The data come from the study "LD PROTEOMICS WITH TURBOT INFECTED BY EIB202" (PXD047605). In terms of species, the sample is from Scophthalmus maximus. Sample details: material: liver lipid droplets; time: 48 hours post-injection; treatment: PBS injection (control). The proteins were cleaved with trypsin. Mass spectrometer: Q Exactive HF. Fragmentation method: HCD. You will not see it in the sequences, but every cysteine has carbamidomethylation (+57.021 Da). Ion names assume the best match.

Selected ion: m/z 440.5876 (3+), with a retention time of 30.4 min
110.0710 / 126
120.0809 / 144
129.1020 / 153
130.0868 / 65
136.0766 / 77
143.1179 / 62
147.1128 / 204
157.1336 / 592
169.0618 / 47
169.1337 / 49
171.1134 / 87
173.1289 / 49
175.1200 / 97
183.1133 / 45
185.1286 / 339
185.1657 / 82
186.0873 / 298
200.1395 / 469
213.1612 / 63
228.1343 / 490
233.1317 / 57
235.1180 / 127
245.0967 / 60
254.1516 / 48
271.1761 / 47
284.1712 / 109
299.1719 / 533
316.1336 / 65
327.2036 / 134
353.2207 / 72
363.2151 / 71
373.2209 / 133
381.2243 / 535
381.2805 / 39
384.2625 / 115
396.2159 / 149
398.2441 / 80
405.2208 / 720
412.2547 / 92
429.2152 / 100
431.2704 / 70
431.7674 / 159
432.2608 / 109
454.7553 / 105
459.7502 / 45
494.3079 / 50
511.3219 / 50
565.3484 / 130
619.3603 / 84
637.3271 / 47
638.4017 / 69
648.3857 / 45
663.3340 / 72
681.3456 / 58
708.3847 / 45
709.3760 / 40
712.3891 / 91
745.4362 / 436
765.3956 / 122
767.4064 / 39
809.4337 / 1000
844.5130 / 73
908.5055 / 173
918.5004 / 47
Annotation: 147.1128 -> y1, 284.1712 -> y2, 381.2243 -> y3, 494.3079 -> y4, 565.3484 -> y5, 712.3891 -> y6, 809.4337 -> y7, 405.2208 -> y7++, 908.5055 -> y8, 454.7553 -> y8++, 185.1286 -> b2, 299.1719 -> b3, 412.2547 -> b4, 511.3219 -> b5, 129.1020 -> y1-H2O, 130.0868 -> y1-NH3, 363.2151 -> y3-H2O, 648.3857 -> y6-CH4SO, 745.4362 -> y7-CH4SO, 373.2209 -> y7-CH4SO++, 157.1336 -> a2, 271.1761 -> a3, 384.2625 -> a4, 185.1657 -> internal IV-CO, 186.0873 -> internal AN, 200.1395 -> internal NI-CO, 213.1612 -> internal IV, 228.1343 -> internal NI, 235.1180 -> internal PH, 245.0967 -> internal PM(ox), 316.1336 -> internal PM(ox)A, 327.2036 -> internal NIV, 429.2152 -> internal PM(ox)AI, 110.0710 -> Imm-H
Sequence: LANIVPM(ox)AIPHK - about even; alternatively LANIVPM(ox)ALPHK - about even
I/L variants: identical fragment masses.
Precursor neutral mass: 1318.741 Da